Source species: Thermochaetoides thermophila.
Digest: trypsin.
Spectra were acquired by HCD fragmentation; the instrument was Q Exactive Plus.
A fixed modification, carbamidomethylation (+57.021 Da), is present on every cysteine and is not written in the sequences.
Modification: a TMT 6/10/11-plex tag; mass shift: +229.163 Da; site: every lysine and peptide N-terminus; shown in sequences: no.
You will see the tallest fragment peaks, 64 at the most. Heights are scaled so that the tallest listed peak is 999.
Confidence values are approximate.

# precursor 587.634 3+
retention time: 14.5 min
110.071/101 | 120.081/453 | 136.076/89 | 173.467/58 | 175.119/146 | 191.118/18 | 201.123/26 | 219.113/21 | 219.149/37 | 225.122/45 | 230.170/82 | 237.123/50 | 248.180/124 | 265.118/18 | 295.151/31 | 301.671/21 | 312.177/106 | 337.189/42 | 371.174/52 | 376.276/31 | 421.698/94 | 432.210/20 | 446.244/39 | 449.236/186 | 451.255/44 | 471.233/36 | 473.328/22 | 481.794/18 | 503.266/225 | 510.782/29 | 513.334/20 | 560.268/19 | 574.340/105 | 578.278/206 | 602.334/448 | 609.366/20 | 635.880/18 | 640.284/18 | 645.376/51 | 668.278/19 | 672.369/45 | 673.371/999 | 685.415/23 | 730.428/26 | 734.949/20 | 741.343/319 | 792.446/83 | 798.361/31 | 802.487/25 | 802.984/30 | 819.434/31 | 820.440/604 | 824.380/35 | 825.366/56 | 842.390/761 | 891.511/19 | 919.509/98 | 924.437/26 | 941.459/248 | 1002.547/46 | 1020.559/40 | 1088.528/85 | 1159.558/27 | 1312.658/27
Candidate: SEGVAFVTYEHHR, 99%
PTMs: only the fixed ones; Chemical formula: C76[13C]4H118N21[15N]O23; Explained intensity: 89%; Bonds covered: 11 of 12; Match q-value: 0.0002; Protein match: Putative RNA binding protein (CTHT_0067200, G0SGQ6); Taxon: Chaetomium thermophilum; Precursor neutral mass: 1759.880 Da
Peak assignments:
b5: 673.371
y6: 842.390
b6: 820.440
imm(F): 120.081
b4: 602.334
y5: 741.343
y7: 941.459
b3: 503.266
y4: 578.278
y3: 449.236
y1: 175.119
y2: 312.177
a4: 574.340
imm(H): 110.071
b7: 919.509
y6(2+): 421.698
imm(Y): 136.076
y8: 1088.528
a6: 792.446
intact tag: 230.170
y6-17: 825.366
y5(2+): 371.174
a5: 645.376
internal TY-28: 237.123
b8-18: 1002.547
y3(2+): 225.122
b8: 1020.559
b2: 446.244
y7(2+): 471.233
y6-18: 824.380
y2-17: 295.151
y9: 1159.558
b10: 1312.658
internal VT: 201.123
y7-17: 924.437
internal AF: 219.113
y3-17: 432.210
y4-18: 560.268
a7: 891.511
internal TY: 265.118
internal AF-28: 191.118